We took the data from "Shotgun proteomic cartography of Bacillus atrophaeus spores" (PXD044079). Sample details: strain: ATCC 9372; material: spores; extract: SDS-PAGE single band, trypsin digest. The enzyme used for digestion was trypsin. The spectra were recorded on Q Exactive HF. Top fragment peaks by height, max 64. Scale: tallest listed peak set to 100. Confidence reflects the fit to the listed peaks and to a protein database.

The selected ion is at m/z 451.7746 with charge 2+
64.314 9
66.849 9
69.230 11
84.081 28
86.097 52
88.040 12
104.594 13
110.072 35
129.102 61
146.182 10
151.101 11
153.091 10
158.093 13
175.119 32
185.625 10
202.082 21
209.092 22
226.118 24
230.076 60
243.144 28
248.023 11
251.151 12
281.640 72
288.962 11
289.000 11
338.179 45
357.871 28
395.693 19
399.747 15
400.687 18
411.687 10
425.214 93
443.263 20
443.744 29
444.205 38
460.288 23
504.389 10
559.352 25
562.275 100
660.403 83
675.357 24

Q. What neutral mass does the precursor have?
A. Taking the proton mass 1.00728 off the m/z and then multiplying by 2 gives 901.535 Da.

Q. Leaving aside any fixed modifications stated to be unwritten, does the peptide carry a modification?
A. No modification to report.

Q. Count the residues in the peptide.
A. Length: 8 residues.

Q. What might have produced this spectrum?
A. NKTVSVVR
Probability: 0.99

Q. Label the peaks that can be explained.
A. 84.081 imm(K-NH3); 158.093 y1-NH3; 175.119 y1; 226.118 b2-NH3; 243.144 b2; 443.263 b4; 460.288 y4; 559.352 y5; 660.403 y6